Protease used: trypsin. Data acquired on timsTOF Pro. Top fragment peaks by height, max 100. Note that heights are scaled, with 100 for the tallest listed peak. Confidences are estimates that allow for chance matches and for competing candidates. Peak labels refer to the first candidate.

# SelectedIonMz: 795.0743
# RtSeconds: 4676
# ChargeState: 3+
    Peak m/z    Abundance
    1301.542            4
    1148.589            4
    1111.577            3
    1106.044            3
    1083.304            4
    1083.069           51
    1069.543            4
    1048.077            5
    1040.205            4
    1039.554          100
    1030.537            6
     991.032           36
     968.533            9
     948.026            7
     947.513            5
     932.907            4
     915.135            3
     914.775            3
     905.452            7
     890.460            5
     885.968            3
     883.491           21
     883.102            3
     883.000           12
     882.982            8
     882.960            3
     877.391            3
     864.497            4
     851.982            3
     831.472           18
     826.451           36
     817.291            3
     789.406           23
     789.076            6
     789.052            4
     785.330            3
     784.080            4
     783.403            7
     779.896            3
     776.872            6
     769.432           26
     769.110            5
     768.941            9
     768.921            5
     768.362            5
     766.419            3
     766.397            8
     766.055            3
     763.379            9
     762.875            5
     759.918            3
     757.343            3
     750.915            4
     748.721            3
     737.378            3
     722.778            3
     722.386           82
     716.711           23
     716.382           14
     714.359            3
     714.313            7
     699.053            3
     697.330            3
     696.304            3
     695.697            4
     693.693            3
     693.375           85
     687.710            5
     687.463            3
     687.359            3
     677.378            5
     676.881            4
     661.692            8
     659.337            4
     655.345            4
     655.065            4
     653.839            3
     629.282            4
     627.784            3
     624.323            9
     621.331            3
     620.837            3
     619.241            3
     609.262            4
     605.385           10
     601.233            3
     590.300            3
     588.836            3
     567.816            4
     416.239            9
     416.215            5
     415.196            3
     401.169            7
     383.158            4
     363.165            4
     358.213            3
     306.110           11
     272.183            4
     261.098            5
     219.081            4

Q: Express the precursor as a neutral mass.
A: 2382.201 Da = 3 × (m/z − 1.00728).

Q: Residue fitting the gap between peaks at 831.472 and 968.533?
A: The spacing of 137.061 matches histidine (H), whose residue mass is 137.059.

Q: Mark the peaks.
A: 219.08 b2; 306.11 b3; 401.17 internal SPSE; 416.24 y7^2+; 601.23 b6-H2O; 605.39 y5; 619.24 b6; 676.88 y11^2+; 677.38 y11^2+ isotope; 693.38 y18^3+; 714.31 b7-H2O; 722.39 y19^3+; 759.92 y13-H2O^2+; 768.36 b14-NH3^2+; 768.94 y13^2+; 776.87 b14^2+; 789.08 precursor-H2O^3+; 789.41 precursor-NH3^3+; 826.45 y14^2+; 831.47 y7; 883.00 y15^2+; 947.51 y16^2+; 968.53 y8; 991.03 y17^2+; 1030.54 y18-H2O^2+; 1039.55 y18^2+; 1069.54 b19^2+; 1083.07 y19^2+; 1148.59 y20^2+

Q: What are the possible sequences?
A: SMSPSEIDALLRDHPEIVFAR (near certain, 99%)